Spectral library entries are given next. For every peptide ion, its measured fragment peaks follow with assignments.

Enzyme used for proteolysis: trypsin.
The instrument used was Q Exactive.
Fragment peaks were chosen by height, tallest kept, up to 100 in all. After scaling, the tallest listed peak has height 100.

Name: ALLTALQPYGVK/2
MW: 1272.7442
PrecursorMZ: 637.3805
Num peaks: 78
130.0863 22 y1-NH3
136.0755 62 imm Y
143.1176 28
147.1127 24 y1
157.1333 93 a2
165.1021 20
175.1188 68
185.1283 68 b2
187.1074 25
197.1280 19 internal-LT-H2O
201.1229 32
203.1023 29
215.1386 34 internal-LT
227.1749 15 internal-LL
229.1179 15
235.1074 13
243.1334 12
268.1654 20
272.1718 18
276.1333 17
300.1548 5
302.7637 5
302.7807 5
303.2019 9 y3
318.1439 5 internal-PYG
318.1798 17
339.2028 11 internal-LQP
381.2485 11 b4-H2O
389.2165 9
399.2593 6 b4
405.1759 9
414.2346 4 internal-TALQ
417.2125 14 internal-PYGV
418.2054 3
447.2547 10
452.2867 5 b5-H2O
453.1985 5
470.2971 5 b5
498.3405 4
522.2358 3
549.3003 4
550.3064 4
563.3184 100 y5
569.3766 4
639.3041 4
640.2997 6
640.4119 15
655.3878 4
673.3661 15
674.3502 28 y6-NH3
691.3749 11 y6
702.3895 4
715.3865 3
733.4278 4
734.3639 3
748.3695 3
755.4420 18
760.3519 5
771.4210 4
785.4265 3
788.4391 4
804.4597 37 y7
842.4697 6
847.4479 5
857.4095 41
868.5269 17
875.4986 44 y8
885.4813 10
911.4969 4
956.4719 3
976.5452 66 y9
979.5567 4
986.5276 6
997.5641 24
998.5705 29
1089.6301 22 y10
1092.4758 4
1108.5961 4
Est. probability: 99%

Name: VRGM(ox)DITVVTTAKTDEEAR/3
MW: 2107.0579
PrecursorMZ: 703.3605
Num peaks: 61
130.0860 8
130.1056 4
136.0754 16
147.1126 13
159.0760 5
173.1281 13 internal-TV-CO
175.1185 34 y1
183.1124 4 internal-TV-H2O
185.0915 9
187.1073 4
200.1388 4 internal-AK
201.1225 17 internal-TV
214.9812 28
215.1383 9 internal-IT
229.1174 10 internal-DI
246.1553 26 y2
258.1444 4
272.1346 13
272.1713 11
289.1604 10
329.1802 3
386.2000 3
395.1967 3 b7(2+)
424.7090 8 y7(2+)
435.7273 4 b8-H2O(2+)
436.2282 5
444.7355 4 b8(2+)
457.4092 3
488.2335 13
504.2396 12 y4
510.7517 3 y9(2+)
511.2608 4 b5-CH4SO
561.2733 9 y10(2+)
575.2595 10 b5
587.3168 3
610.8089 8 y11(2+)
619.2662 12 y5
625.8492 29
671.8500 11
682.0264 19 precursor-CH4SO(3+)
682.3610 26 precursor-CH4SO(3+) 13C
686.3777 13
694.8958 100
720.3135 44 y6
771.3771 16 b7-H2O
789.3890 19 b7
824.4603 13 b8-CH4SO
848.4087 30 y7
858.3907 4
860.4629 4 a8
861.4421 3
888.4572 30 b8
919.4477 26 y8
987.5257 9 b9
1020.4919 21 y9
1121.5410 31 y10
1135.6649 3
1196.6592 3 b12-CH4SO
1220.6100 9 y11
1260.6638 4 b12
1979.7197 3
Est. probability: 99%